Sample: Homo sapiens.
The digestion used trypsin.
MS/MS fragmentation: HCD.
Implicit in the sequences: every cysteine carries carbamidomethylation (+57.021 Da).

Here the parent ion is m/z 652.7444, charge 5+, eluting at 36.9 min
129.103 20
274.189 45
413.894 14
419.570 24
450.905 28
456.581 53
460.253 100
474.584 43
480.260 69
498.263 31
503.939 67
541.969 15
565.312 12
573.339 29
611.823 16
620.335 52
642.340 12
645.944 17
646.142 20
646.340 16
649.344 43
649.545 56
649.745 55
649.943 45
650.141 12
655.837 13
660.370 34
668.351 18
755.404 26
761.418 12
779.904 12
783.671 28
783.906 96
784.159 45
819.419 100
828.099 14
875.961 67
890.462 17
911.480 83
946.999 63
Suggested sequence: KGDIVRKSMSHQAAIASQRFEGTTSLGEVR [0.90]
Taxon: Homo sapiens | Neutral mass: 3258.686 Da | Residues whose order the peaks leave open: K1-H11, S17-T23, G27-E28, V29-R30
Peak identities:
274.189  y2
413.894  b11^3+
456.581  b12^3+
460.253  y4
480.260  b13^3+
503.939  b14^3+
565.312  b16^3+
573.339  y5
611.823  b11-17^2+
620.335  b11^2+
649.344  precursor-17^5+
649.545  precursor-17^5+ M+1
649.745  precursor-17^5+ M+2
649.943  precursor-17^5+ M+3
660.370  y6
755.404  b14^2+
761.418  y7
783.906  y14^2+
819.419  y15^2+
875.961  y16^2+
911.480  y17^2+
946.999  y18^2+